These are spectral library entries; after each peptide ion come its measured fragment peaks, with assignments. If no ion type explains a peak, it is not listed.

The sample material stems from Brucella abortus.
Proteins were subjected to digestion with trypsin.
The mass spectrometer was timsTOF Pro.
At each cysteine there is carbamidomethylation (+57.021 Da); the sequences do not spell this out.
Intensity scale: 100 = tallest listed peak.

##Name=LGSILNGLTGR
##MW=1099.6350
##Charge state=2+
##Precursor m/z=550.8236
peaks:
730.420 <100> y7, 617.337 <75> y6, 503.294 <46> y5
343.233 <25> a4, 987.558 <20> y10, 843.497 <12> y8
713.393 <11> y7-NH3, 600.305 <9> y6-NH3, 446.274 <9> y4
258.145 <8> b3, 353.218 <8> b4-H2O, 371.233 <8> b4
333.183 <7> y3, 970.524 <5> y10-NH3, 969.550 <5> y10-H2O
466.298 <4> b5-H2O
Match confidence: 0.99

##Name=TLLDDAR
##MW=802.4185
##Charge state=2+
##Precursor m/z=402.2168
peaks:
476.213 <100> y4, 589.291 <64> y5, 246.153 <34> y2
458.201 <20> y4-H2O, 572.267 <19> y5-NH3
Match confidence: 0.95